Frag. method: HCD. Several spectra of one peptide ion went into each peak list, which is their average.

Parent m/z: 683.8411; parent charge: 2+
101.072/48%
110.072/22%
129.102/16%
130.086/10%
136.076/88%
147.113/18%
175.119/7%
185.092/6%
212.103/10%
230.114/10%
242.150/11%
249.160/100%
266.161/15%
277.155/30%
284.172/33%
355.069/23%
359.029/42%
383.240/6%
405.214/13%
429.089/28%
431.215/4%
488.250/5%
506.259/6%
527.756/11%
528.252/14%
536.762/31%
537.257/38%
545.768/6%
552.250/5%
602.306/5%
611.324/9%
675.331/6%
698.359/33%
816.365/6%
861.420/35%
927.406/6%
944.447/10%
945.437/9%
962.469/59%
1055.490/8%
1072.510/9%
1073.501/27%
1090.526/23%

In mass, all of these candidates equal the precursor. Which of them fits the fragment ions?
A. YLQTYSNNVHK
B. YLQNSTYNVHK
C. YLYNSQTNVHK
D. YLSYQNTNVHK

The answer is A, YLQTYSNNVHK. The counts of b and y ions that match are 14 for A, 9 for B, 7 for C and 7 for D.

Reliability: almost certain, 99%
Peak labels:
* 147.113 = y1
* 284.172 = y2
* 383.240 = y3
* 611.324 = y5
* 698.359 = y6
* 861.420 = y7
* 431.215 = y7²⁺
* 962.469 = y8
* 1090.526 = y9
* 545.768 = y9²⁺
* 602.306 = y10²⁺
* 277.155 = b2
* 405.214 = b3
* 506.259 = b4
* 129.102 = y1-H2O
* 130.086 = y1-NH3
* 266.161 = y2-H2O
* 945.437 = y8-NH3
* 1072.510 = y9-H2O
* 1073.501 = y9-NH3
* 536.762 = y9-H2O²⁺
* 537.257 = y9-NH3²⁺
* 488.250 = b4-H2O
* 249.160 = a2
* 675.331 = prec-NH3²⁺
* 212.103 = int QT-H2O
* 230.114 = int QT
* 242.150 = int LQ
* 101.072 = Q immonium
* 110.072 = H immonium
* 136.076 = Y immonium